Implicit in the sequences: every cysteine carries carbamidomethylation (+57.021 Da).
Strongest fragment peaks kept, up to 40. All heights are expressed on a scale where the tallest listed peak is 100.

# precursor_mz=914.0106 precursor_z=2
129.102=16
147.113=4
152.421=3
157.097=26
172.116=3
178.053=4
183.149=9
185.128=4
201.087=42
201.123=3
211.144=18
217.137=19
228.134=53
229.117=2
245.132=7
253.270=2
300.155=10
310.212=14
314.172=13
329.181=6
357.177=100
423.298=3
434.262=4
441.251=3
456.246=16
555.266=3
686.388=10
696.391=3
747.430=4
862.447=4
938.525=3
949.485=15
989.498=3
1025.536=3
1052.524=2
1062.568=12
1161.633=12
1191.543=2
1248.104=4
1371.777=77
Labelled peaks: a1 = 129.10; y1 = 147.11; b1 = 157.10; internal PL-CO = 183.15; internal AI = 185.13; internal AE = 201.09; internal IS = 201.12; internal PL = 211.14; b2 = 228.13; internal EV = 229.12; internal AEV = 300.16; internal VPL = 310.21; internal AIE = 314.17; a3 = 329.18; b3 = 357.18; internal PLVI = 423.30; y4 = 434.26; b4 = 456.25; y13²⁺ = 686.39; y7 = 747.43; y8 = 862.45; y9 = 949.49; y10 = 1062.57; y11 = 1161.63; y13 = 1371.78
Putative peptide: (+43.01)-IAEVPLVISDAIESVTK (confidence 90%)
Mods: carbamylation on the N-terminus; Elemental formula: C81H139N19O28; Precursor error: +1.6 ppm; Explained intensity: 88%; Protein match: Large ribosomal subunit protein uL4 C-terminal domain-containing protein (NEMVEDRAFT_v1g237610, A7SZ61); Precursor neutral mass: 1826.007 Da

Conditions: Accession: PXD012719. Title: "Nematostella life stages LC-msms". Organism(s): Nematostella vectensis. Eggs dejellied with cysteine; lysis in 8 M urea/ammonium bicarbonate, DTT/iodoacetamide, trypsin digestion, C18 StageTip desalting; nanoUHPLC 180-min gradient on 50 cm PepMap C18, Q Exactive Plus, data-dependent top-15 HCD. Peptides were generated by digestion with trypsin. Fragmentation type: HCD.